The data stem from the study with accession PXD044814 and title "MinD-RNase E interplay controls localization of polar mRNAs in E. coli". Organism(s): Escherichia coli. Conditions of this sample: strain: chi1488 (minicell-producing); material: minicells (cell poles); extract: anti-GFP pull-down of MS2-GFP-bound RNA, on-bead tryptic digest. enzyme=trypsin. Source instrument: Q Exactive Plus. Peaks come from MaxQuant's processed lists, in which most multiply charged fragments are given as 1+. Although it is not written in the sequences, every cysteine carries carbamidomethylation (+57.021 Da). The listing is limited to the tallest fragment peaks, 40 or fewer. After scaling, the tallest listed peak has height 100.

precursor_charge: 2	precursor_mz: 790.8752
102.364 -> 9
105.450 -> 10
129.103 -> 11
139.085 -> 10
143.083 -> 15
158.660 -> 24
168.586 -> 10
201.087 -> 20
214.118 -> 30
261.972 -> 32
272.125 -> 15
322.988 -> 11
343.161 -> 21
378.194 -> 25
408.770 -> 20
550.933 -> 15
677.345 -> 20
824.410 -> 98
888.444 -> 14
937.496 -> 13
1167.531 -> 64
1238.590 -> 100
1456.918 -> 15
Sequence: AAAEADDIFGELSSGK (99%)
Mods: none | Calculated monoisotopic mass: 1579.7366 Da | Bonds covered: 8 of 15 | Organism: Escherichia coli | Stretches of unproven order: G10-L12, S13-K16
Ion assignments:
378.19 y4
677.35 y7
824.41 y8
937.50 y9
1167.53 y11
1238.59 y12
143.08 b2
214.12 b3
343.16 b4
129.10 y1-H2O
201.09 internal AE
272.13 internal AAE